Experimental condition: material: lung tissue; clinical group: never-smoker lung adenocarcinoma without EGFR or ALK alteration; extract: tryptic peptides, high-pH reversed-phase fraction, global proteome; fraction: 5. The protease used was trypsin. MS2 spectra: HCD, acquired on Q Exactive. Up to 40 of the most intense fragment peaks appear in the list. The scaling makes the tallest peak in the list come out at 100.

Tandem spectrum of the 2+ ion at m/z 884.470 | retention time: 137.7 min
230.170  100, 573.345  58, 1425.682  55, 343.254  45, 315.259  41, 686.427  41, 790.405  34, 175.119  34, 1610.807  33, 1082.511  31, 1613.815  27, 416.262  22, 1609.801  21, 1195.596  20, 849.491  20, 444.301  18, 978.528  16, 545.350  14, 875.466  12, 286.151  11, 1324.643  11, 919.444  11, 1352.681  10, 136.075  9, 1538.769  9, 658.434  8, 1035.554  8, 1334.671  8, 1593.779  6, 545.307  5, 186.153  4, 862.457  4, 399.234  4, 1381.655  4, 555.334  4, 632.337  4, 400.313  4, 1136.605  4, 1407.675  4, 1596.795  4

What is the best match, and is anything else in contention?
1. (tmt)-ITEIYEGTSEIQR (very strong)

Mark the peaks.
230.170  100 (intact tag), 573.345  58 (b(3)), 1425.682  55 (y(12)), 343.254  45 (b(1)), 315.259  41 (a(1)), 686.427  41 (b(4)), 790.405  34 (y(7)), 175.119  34 (y(1)), 1610.807  33 (unknown), 1082.511  31 (y(9)), 1613.815  27 (unknown), 416.262  22 (y(3)), 1609.801  21 (unknown), 1195.596  20 (y(10)), 849.491  20 (b(5)), 444.301  18 (b(2)), 978.528  16 (b(6)), 545.350  14 (a(3)), 875.466  12 (prec-H2O 2+), 286.151  11 (y(2)-NH3), 1324.643  11 (y(11)), 919.444  11 (y(8)), 1352.681  10 (b(10)), 136.075  9 (imm(Y)), 1538.769  9 (unknown), 658.434  8 (a(4)), 1035.554  8 (b(7)), 1334.671  8 (b(10)-H2O), 1593.779  6 (unknown), 545.307  5 (y(4)), 186.153  4 (unknown), 862.457  4 (unknown), 399.234  4 (y(3)-NH3), 1381.655  4 (unknown), 555.334  4 (b(3)-H2O), 632.337  4 (y(5)), 400.313  4 (unknown), 1136.605  4 (b(8)), 1407.675  4 (y(12)-H2O), 1596.795  4 (unknown)